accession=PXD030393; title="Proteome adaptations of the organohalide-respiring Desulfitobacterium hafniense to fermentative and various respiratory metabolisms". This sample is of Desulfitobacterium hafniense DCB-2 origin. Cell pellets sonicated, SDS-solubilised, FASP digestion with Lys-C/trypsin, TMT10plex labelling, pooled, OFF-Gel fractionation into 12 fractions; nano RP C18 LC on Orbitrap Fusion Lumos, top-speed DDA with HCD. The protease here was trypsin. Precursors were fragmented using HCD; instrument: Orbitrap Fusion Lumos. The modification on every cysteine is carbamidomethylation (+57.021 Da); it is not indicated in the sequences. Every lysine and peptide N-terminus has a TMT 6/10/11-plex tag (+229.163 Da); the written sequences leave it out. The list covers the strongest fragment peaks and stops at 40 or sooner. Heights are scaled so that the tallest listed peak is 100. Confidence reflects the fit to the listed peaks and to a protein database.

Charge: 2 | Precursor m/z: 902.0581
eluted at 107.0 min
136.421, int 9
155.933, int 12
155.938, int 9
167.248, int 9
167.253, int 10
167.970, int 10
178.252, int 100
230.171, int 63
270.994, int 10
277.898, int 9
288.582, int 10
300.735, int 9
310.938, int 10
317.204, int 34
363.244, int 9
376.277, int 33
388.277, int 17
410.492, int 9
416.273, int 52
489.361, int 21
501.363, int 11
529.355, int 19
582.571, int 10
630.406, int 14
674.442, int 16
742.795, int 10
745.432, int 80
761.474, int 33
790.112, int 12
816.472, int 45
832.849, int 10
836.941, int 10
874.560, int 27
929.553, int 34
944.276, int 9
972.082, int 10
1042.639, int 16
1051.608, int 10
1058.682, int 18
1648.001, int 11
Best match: SVLTDAILSGQIK
Conf.: high, 99%
PTMs: only the fixed ones | Formula: C75[13C]8H145N17[15N]2O24 | Theoretical neutral mass: 1802.0919 Da | Bonds covered: 11 of 12 | Source protein: Carbon monoxide dehydrogenase (Dhaf_2798, B8FXA3) | Residues: 447-459 | Observed mass: 1802.102 Da | Specificity: one end was not made by the enzyme
Annotated peaks: b5 = 745.432 | intact tag = 230.171 | b2 = 416.273 | b6 = 816.472 | b7 = 929.553 | b1 = 317.204 | y5 = 761.474 | y1 = 376.277 | y6 = 874.560 | y2 = 489.361 | b3 = 529.355 | y8 = 1058.682 | a2 = 388.277 | y4 = 674.442 | b8 = 1042.639 | b4 = 630.406 | a3 = 501.363